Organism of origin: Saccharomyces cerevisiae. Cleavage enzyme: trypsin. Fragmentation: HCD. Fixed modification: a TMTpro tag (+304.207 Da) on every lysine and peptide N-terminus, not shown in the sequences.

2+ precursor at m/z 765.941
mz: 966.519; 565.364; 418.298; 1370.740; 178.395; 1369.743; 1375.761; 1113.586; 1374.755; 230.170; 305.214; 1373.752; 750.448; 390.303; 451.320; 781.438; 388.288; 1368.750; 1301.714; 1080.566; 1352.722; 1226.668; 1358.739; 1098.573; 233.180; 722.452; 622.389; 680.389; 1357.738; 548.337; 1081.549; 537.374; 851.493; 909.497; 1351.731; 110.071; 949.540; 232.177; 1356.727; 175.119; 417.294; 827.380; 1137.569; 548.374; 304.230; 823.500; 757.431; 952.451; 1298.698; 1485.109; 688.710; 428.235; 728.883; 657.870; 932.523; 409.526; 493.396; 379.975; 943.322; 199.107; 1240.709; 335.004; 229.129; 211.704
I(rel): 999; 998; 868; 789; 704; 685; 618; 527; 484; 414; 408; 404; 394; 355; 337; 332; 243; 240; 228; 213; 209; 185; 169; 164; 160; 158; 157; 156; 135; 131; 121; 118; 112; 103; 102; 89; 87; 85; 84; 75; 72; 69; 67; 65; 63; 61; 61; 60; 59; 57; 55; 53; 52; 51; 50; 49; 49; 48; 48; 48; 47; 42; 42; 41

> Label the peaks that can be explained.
{"305.214": "cleaved tag", "390.303": "a1", "418.298": "b1", "451.320": "y1", "537.374": "a2", "548.337": "y2-NH3", "565.364": "b2", "622.389": "b3", "680.389": "y3", "722.452": "a4", "750.448": "b4", "757.431": "parent-NH3^2", "781.438": "y4", "823.500": "a5", "851.493": "b5", "909.497": "y5", "966.519": "b6", "1080.566": "b7", "1113.586": "y7"}

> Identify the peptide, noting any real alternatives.
LFGQTDNK
Assignment confidence: confident, 99%